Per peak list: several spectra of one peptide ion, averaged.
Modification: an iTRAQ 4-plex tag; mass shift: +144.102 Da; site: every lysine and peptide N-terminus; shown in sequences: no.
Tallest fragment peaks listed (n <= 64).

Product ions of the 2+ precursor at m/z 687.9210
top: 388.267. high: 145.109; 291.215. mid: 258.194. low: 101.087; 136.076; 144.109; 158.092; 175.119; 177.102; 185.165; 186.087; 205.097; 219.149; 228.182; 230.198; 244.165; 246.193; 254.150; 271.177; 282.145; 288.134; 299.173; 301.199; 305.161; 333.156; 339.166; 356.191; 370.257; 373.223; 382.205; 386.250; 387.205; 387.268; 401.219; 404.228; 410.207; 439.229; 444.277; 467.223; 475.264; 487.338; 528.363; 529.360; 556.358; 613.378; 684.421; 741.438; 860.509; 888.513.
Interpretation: IQGIGAGFVPK
Reliability: high
Elemental formula: C59[13C]6H107N15[15N]2O15; Monoisotopic mass: 1373.8275 Da; Matched intensity: 83%; Backbone bonds with an ion: 9 of 10; From protein: Cysteine synthase, chloroplastic/chromoplastic (OASB, P47999); Residues: 293-303; Residues whose order the peaks leave open: G3-I4
Peaks accounted for:
145.11 tag ion
158.09 internal QG-CO
177.10 internal GF-CO
186.09 internal QG
205.10 internal GF
230.20 a1
258.19 b1
291.22 y1
299.17 internal QGI
333.16 internal GAGF
356.19 internal QGIG
370.26 y2-H2O
373.22 y6-NH3++
386.25 b2
388.27 y2
401.22 internal GFVP
487.34 y3
528.36 a4
529.36 a4 13C
556.36 b4
613.38 b5
684.42 b6
741.44 b7
860.51 a8
888.51 b8

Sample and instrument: Species sampled: Arabidopsis thaliana. The data were collected using HCD fragmentation.